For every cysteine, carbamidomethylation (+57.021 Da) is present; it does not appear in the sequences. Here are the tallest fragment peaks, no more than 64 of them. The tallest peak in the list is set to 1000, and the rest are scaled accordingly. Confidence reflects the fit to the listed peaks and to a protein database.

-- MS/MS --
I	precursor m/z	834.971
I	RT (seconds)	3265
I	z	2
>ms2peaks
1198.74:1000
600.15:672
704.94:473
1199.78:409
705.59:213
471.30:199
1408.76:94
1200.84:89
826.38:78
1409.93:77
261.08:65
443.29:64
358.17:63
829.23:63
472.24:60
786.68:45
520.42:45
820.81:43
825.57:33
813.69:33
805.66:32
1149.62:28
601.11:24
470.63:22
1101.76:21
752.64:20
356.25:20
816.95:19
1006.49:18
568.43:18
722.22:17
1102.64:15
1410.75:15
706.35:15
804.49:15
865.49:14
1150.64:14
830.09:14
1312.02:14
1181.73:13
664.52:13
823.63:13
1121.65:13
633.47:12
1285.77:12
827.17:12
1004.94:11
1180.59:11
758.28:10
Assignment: PYPIPPSIGNLPYLK
Confidence: 0.99
Modifications: none | Formula: C82H125N17O20 | Calculated mass: 1667.9287 Da | Intensity explained: 75% | Order not shown by the fragments: P1-Y2, P6-N10, P12-K15
Ion assignments: y11 (1198.74) | y11++ (600.15) | y13++ (704.94) | y11 13C (1199.78) | b4 (471.30) | y13 (1408.76) | b2 (261.08) | a4 (443.29) | b3 (358.17) | b4 13C (472.24) | y4 (520.42) | b11 (1149.62) | y10 (1101.76) | y10 13C (1102.64) | b11 13C (1150.64) | y5 (633.47)

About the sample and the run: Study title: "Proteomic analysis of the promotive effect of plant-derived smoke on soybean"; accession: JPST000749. The study uses proteomics to examine how plant-derived smoke promotes the growth of soybean. Experimental condition: organism: Glycine max (soybean). Digestion protease: trypsin. Acquisition was done on LTQ Orbitrap. Fragments were measured at unit resolution, so match them within 0.5 m/z.